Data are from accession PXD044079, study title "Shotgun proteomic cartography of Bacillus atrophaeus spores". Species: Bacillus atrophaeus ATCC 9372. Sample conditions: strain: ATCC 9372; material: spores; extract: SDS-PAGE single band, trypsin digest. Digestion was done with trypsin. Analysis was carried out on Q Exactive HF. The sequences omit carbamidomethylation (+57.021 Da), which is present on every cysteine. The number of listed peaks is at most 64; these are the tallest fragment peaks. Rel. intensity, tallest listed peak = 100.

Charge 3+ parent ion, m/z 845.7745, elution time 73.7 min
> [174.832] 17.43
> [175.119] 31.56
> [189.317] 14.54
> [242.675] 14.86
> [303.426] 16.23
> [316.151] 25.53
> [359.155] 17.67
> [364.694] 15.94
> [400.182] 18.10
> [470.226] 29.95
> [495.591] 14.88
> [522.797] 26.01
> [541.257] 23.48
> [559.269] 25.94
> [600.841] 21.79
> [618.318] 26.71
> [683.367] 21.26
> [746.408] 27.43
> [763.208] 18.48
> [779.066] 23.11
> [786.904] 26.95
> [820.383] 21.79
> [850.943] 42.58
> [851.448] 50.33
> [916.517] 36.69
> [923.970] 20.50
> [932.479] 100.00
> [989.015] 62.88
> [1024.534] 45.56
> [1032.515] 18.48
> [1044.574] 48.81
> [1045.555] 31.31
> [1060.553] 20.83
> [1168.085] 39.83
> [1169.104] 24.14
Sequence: SIDTAAIYKNEEGVGAGIKESGVAR (0.99)
Formula: C108H179N31O39; Calculated monoisotopic mass: 2534.2976 Da; Explained intensity: 74%; Cleavages seen: 13 of 24; Species: Bacillus atrophaeus; Precursor neutral mass: 2534.302 Da
Marked peaks:
y1 175.12
b3 316.15
internal-DTAA 359.16
b5-H2O 470.23
y11^2 522.80
b6-H2O 541.26
b6 559.27
y13^2 600.84
y6 618.32
y7 746.41
y23^3 779.07
y16^2 786.90
y17^2 850.94
y17^2+i 851.45
y9 916.52
y18-NH3^2 923.97
y18^2 932.48
y19^2 989.02
y20^2 1024.53
y11 1044.57
y23^2 1168.09